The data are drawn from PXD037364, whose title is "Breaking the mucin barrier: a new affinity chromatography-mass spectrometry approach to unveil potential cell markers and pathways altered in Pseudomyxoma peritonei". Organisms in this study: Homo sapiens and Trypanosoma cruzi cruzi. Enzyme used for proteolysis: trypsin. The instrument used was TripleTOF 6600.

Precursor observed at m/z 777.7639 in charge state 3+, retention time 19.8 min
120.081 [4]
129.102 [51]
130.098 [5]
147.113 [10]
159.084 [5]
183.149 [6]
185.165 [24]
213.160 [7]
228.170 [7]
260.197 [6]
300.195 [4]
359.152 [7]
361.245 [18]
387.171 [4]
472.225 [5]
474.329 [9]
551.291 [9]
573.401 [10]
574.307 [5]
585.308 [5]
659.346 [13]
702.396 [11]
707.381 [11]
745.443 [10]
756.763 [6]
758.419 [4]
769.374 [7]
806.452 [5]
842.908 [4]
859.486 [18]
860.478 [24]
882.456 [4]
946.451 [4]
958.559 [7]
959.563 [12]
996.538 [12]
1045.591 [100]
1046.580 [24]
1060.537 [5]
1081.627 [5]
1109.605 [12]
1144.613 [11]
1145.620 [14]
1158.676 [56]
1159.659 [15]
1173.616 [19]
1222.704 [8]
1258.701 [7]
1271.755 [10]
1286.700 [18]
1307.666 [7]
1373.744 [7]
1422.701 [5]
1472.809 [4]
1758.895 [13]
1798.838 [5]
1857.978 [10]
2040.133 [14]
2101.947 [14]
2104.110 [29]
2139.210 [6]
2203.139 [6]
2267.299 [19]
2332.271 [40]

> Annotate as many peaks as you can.
y1+ +K = 147.113, y2+ +I = 260.197, y3+ +T = 361.245, y4+ +I = 474.329, y5+ +V = 573.401, y7+ +GD = 745.443, y8+ +N = 859.486, y9+ +V = 958.559, y10+ +S = 1045.591, y11+ +I = 1158.676, y12+ +I = 1271.755, y20+ = 2104.110, b2+ +KV = 228.170, b6+ = 574.307, b7+ +K = 702.396, b10+ +PNM(+15.99) = 1060.537, b11+ +I = 1173.616, b12+ +I = 1286.700, b13+ +S = 1373.744, b14+ +V = 1472.809, b17+ +NGD = 1758.895, b18+ +V = 1857.978, y1-H2O+ = 129.102, y14-NH3++ = 758.419, y15-H2O++ = 806.452, y20-CH4SO+ = 2040.133, b10-CH4SO+ = 996.538, b12-CH4SO+ = 1222.704, a11+ = 1145.620, a12+ = 1258.701, internal-VI-CO = 185.165, internal-VI = 213.160, internal-ISV = 300.195, internal-PNM(+15.99)I = 472.225, internal-PNM(+15.99)II = 585.308

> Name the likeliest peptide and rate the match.
KVAGM(+15.99)AKPNM(+15.99)IISVNGDVITIK
Match probability: 99%